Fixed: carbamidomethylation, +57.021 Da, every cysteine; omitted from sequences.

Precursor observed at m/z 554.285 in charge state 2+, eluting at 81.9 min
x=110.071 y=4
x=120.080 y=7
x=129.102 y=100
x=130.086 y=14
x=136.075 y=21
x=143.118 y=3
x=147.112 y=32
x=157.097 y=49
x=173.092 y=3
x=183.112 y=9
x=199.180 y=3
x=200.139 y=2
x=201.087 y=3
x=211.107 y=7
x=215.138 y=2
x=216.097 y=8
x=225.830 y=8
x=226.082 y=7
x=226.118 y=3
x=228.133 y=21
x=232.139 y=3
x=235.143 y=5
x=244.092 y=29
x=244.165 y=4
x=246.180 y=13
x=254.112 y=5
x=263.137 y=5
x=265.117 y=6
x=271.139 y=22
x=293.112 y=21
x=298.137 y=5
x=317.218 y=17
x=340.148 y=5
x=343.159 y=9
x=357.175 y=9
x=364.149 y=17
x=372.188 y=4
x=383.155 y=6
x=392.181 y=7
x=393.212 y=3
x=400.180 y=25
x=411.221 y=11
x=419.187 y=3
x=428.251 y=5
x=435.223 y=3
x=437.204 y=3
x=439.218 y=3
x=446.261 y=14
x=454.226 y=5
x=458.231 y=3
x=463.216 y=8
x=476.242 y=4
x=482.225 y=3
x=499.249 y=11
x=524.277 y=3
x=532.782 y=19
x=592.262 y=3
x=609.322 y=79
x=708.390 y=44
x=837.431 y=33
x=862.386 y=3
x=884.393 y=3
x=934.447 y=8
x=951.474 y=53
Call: (carb)-LNEVYEAVK [80%]; or other [20%]
Labelled peaks:
m/z 147.112: y_1
m/z 246.180: y_2
m/z 317.218: y_3
m/z 446.261: y_4
m/z 609.322: y_5
m/z 708.390: y_6
m/z 837.431: y_7
m/z 951.474: y_8
m/z 476.242: y_8^2
m/z 157.097: b_1
m/z 271.139: b_2
m/z 400.180: b_3
m/z 499.249: b_4
m/z 862.386: b_7
m/z 130.086: y_1-NH3
m/z 428.251: y_4-H2O
m/z 934.447: y_8-NH3
m/z 254.112: b_2-NH3
m/z 383.155: b_3-NH3
m/z 482.225: b_4-NH3
m/z 129.102: a_1
m/z 372.188: a_3
m/z 173.092: internal EA-CO
m/z 201.087: internal EA
m/z 216.097: internal NE-CO
m/z 226.082: internal NE-H2O
m/z 235.143: internal VY-CO
m/z 244.092: internal NE
m/z 263.137: internal VY
m/z 265.117: internal YE-CO
m/z 293.112: internal YE
m/z 343.159: internal NEV
m/z 364.149: internal YEA
m/z 392.181: internal EVY
m/z 463.216: internal VYEA
m/z 136.075: immonium Y

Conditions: Origin (species): Homo sapiens. Recorded for this sample: strain: Expi293F; material: purified recombinant PBAF complex bound to acetylated nucleosome; treatment: DSS cross-linking with ADP-BeF3. The digestion used trypsin. Mass spectrometer: Q Exactive. Fragmentation method: HCD.